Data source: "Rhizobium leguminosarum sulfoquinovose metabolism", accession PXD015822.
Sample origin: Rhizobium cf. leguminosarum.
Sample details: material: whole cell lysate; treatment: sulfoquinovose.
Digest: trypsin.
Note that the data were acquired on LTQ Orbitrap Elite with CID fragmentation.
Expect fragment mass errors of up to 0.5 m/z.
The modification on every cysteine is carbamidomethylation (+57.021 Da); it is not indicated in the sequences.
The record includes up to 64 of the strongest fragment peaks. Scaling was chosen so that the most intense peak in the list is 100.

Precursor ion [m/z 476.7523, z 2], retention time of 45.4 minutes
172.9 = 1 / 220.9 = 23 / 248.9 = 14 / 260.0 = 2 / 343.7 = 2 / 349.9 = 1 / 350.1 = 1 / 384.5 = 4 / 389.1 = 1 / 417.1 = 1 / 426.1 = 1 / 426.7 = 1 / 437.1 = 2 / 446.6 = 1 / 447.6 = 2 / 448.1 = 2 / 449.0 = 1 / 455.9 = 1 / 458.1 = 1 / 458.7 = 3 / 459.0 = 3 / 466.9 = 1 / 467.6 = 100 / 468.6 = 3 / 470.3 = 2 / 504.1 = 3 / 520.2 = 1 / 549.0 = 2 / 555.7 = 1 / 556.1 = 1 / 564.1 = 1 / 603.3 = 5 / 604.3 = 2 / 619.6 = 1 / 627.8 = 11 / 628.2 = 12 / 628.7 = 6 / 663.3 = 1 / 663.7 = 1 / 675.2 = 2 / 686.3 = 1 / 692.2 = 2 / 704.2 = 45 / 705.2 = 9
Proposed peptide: TFTVDELK (99%)
Mods: none
Chemical formula: C43H69N9O15
Precursor error: -1.3 ppm
Precursor neutral mass: 951.490 Da
Order not shown by the fragments: T1-F2, D5-K8
Peak labels: 220.9 -> a(2) | 248.9 -> b(2) | 467.6 -> prec-18^2 | 504.1 -> y(4) | 603.3 -> y(5) | 604.3 -> y(5) isotope | 704.2 -> y(6) | 705.2 -> y(6) isotope